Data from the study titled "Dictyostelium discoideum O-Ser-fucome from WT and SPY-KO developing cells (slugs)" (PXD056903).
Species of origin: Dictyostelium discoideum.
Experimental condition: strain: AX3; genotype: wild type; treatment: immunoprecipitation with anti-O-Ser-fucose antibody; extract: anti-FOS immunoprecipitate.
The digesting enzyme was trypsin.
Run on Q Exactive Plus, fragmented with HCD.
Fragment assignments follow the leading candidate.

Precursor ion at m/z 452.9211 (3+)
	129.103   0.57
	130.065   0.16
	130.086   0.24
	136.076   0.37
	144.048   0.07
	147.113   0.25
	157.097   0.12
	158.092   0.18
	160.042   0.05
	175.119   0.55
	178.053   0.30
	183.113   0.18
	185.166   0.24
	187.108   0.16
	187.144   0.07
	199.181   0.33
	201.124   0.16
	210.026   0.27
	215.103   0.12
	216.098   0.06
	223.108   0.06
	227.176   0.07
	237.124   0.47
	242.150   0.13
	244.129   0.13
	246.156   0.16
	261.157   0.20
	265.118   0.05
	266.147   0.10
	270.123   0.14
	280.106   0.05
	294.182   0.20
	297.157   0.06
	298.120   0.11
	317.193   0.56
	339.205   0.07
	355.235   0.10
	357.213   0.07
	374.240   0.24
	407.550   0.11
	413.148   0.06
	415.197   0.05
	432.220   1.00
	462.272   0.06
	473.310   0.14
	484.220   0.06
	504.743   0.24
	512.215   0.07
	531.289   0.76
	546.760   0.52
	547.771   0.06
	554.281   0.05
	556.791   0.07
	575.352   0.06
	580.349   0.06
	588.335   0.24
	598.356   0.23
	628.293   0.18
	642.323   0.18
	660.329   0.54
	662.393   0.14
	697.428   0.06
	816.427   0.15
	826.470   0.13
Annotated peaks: 175.119 (y1 +R) | 246.156 (y2 +A) | 317.193 (y3 +A) | 432.220 (y4 +D) | 531.289 (y5 +V) | 266.147 (y5 2+) | 660.329 (y6 +E) | 816.427 (y8 +GV) | 227.176 (b2 +IL) | 355.235 (b3 +Q) | 598.356 (b6 +SVG) | 697.428 (b7 +V) | 826.470 (b8 +E) | 158.092 (y1-NH3) | 415.197 (y4-NH3) | 642.323 (y6-H2O) | 556.791 (y11-H2O 2+) | 580.349 (b6-H2O) | 199.181 (a2) | 129.103 (int(VG-CO)) | 157.097 (int(VG)) | 187.108 (int(SV)) | 215.103 (int(VD)) | 216.098 (int(QS)) | 242.150 (int(LQ)) | 244.129 (int(SVG))
Proposed peptides:
- ILQSVGVEVDAAR 99%
Mods: none
Calculated monoisotopic mass: 1355.7409 Da
Mass error: +0.4 ppm
Intensity explained: 52%
Bond coverage: 10 of 12
Source protein: Large ribosomal subunit protein P2 (rplp2, P22683)
Location: 24-36
Taxon: Dictyostelium discoideum
Observed mass: 1355.741 Da
Order taken from the database: S4-V5